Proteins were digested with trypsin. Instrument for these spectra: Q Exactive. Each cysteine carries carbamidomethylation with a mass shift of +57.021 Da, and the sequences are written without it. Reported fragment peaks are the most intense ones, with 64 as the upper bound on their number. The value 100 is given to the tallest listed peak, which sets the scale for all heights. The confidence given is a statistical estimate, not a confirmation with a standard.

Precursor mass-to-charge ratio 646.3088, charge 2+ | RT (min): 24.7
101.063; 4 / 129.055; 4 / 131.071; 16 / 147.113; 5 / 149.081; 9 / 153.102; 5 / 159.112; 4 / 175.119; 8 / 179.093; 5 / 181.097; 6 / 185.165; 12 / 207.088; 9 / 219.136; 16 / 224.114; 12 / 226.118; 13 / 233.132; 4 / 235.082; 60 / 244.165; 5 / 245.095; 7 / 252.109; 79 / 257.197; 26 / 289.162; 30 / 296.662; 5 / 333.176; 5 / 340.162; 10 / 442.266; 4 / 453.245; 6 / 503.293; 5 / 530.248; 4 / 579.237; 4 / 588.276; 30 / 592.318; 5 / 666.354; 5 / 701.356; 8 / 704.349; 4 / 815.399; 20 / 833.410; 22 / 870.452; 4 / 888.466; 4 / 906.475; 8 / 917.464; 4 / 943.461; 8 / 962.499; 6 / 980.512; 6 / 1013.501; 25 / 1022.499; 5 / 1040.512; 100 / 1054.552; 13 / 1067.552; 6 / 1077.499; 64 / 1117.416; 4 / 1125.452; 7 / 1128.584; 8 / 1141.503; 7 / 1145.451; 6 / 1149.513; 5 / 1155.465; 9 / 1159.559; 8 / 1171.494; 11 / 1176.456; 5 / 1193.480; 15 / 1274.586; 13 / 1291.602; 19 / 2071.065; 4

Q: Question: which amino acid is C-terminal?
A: R, arginine.

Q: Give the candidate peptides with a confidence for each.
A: NHPQNLPSDGGR
Match confidence: confident

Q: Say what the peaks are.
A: y10 1040.512; b2 252.109; b2-NH3 235.082; y3 289.162; y6 588.276; y8 815.399; internal-PQ 226.118; a2 224.114; internal-PQN 340.162; y9 943.461; y11-H2O 1159.559; y7 701.356; y1 175.119; internal-PQNL 453.245; y10-H2O 1022.499; b6 704.349

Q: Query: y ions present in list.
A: y1, y3, y6, y7, y8, y9 and y10.

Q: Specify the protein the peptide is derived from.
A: mRNA decay factor PAT1 domain-containing protein (LOC112276682, A0A2K1IGL5, Physcomitrium patens), residues 381 to 392.